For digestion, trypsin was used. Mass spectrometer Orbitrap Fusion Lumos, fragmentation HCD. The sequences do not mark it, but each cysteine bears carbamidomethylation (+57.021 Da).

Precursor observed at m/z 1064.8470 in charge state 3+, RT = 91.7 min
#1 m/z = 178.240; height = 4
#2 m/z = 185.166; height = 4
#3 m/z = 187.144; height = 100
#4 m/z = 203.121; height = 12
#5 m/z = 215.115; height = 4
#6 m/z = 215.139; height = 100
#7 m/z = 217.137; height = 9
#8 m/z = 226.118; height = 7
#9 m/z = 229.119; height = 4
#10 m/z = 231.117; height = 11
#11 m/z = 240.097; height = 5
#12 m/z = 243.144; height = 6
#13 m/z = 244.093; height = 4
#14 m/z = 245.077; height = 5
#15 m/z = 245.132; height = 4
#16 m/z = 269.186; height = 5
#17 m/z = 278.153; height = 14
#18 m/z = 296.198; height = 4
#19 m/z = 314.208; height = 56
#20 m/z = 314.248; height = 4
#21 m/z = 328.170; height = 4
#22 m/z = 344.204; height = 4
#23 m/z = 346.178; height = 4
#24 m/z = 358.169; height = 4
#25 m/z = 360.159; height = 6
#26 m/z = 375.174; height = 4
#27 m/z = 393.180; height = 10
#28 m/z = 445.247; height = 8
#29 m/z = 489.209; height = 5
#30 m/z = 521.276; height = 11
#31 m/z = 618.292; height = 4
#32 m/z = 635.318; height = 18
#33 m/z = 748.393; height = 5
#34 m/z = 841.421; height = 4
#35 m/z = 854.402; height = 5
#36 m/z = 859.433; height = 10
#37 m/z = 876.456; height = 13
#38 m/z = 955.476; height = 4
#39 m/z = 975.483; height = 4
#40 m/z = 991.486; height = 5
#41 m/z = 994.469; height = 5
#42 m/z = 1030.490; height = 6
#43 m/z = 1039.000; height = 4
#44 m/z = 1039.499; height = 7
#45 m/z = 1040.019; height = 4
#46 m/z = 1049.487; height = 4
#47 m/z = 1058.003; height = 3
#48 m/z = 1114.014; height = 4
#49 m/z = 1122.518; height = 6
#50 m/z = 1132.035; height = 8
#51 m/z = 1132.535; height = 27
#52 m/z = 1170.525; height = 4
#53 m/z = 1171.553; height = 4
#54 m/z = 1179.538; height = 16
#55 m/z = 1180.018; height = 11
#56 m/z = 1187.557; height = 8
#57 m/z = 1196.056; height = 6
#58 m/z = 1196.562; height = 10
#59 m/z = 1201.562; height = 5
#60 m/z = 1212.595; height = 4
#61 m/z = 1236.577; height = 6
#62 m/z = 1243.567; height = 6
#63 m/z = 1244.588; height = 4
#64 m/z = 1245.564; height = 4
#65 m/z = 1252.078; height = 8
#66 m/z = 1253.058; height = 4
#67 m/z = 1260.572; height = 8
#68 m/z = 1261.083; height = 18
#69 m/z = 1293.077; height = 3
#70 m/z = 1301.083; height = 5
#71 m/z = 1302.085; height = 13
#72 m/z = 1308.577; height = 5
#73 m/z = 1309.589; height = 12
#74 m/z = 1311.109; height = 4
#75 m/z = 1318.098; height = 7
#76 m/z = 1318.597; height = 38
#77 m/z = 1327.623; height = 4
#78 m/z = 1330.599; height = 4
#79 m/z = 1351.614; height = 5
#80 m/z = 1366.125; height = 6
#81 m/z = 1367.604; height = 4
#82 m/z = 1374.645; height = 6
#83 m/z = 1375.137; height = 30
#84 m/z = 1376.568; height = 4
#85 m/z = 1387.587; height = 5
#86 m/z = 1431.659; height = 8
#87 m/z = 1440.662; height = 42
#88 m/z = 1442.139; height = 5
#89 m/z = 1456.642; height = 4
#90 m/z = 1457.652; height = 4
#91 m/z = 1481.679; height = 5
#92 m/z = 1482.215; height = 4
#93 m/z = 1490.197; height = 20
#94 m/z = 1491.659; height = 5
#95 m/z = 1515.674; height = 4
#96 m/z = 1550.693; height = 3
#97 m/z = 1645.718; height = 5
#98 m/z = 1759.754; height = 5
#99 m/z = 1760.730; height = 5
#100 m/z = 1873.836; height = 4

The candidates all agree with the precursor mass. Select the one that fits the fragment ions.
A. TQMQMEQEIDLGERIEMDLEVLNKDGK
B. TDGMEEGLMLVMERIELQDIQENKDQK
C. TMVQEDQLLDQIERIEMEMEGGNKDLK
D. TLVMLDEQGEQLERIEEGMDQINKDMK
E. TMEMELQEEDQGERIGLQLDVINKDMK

The answer is D, TLVMLDEQGEQLERIEEGMDQINKDMK. Matched b and y ions stand at 2 for A, 0 for B, 1 for C, 21 for D and 5 for E.

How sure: confident
Peak identities:
278.153 → y(2)+
393.180 → y(3)+
521.276 → y(4)+
635.318 → y(5)+
748.393 → y(6)+
876.456 → y(7)+
991.486 → y(8)+
1122.518 → y(9)+
1179.538 → y(10)+
1308.577 → y(11)+
1550.693 → y(13)+
1039.000 → y(17)++
1132.035 → y(19)++
1196.056 → y(20)++
1260.572 → y(21)++
1318.098 → y(22)++
1374.645 → y(23)++
215.139 → b(2)+
314.208 → b(3)+
445.247 → b(4)+
1244.588 → b(11)+
375.174 → y(3)-H2O+
618.292 → y(5)-NH3+
859.433 → y(7)-NH3+
1030.490 → y(17)-NH3++
1187.557 → y(20)-NH3++
1252.078 → y(21)-NH3++
1309.589 → y(22)-NH3++
1366.125 → y(23)-NH3++
1431.659 → y(24)-NH3++
296.198 → b(3)-H2O+
1327.623 → b(23)-H2O++
187.144 → a(2)+
203.121 → int VM-CO
217.137 → int ML-CO
229.119 → int LD
231.117 → int VM
243.144 → int NK
244.093 → int DQ
245.077 → int DE
245.132 → int ML
358.169 → int NKD
360.159 → int MLD
489.209 → int NKDM
1039.499 → y(17)++ isotope
1196.562 → y(20)++ isotope
1261.083 → y(21)++ isotope